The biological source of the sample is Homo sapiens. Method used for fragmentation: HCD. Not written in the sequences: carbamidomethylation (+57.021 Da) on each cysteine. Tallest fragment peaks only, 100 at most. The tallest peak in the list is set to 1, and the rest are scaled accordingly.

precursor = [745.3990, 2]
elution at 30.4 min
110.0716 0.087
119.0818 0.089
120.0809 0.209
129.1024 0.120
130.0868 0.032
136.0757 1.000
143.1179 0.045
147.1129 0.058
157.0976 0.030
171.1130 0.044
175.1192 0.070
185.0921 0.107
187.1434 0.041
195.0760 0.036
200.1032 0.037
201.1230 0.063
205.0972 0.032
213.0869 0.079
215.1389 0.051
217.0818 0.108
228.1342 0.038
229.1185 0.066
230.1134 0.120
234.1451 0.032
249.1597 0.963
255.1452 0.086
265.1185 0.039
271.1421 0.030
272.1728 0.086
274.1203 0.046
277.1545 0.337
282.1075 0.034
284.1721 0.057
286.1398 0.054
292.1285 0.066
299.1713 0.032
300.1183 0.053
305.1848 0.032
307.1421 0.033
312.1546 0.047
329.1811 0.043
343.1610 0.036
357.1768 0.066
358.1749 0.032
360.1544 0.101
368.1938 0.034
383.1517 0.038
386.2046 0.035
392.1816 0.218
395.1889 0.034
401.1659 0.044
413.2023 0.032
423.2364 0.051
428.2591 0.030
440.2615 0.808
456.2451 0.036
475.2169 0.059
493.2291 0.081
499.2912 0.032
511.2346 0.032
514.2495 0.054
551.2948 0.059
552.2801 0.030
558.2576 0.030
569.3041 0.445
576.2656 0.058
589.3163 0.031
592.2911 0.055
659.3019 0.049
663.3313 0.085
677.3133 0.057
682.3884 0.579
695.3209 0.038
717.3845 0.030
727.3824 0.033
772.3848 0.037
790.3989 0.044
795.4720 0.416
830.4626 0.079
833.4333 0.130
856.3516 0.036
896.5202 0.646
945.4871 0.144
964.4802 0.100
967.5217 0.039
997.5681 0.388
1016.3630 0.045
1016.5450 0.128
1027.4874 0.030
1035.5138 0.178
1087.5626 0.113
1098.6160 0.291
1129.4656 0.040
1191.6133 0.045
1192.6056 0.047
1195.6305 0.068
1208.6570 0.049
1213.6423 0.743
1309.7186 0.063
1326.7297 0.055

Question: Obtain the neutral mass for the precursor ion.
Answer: Neutral mass = 2 × (m/z − 1.00728) = 1488.783 Da.

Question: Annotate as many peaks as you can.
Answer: 136.0757 imm(Y), 175.1192 y1, 187.1434 int. TL-CO, 201.1230 int. LD-CO, 215.1389 int. TL, 217.0818 int. DT, 229.1185 int. LD, 249.1597 a2, 255.1452 y2-NH3, 272.1728 y2, 277.1545 b2, 392.1816 b3, 423.2364 y4-NH3, 440.2615 y4, 475.2169 b4-H2O, 493.2291 b4, 499.2912 y9²⁺, 551.2948 y5-H2O, 552.2801 y5-NH3, 569.3041 y5, 576.2656 b5-H2O, 677.3133 b6-H2O, 682.3884 y6, 695.3209 b6, 790.3989 b7-H2O, 795.4720 y7, 896.5202 y8, 997.5681 y9, 1098.6160 y10, 1195.6305 y11-H2O, 1213.6423 y11, 1326.7297 y12

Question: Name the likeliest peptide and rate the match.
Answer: YLDTTTLIEPAPR (0.99)
Further peaks fit a co-eluting peptide: TQQAAQANITLQEQIEAIHK/3 at m/z 745.73, with 147.1129 y1, 230.1134 b2, 284.1721 y2, 358.1749 b3, 967.5217 y8, 1208.6570 y10, 1309.7186 y11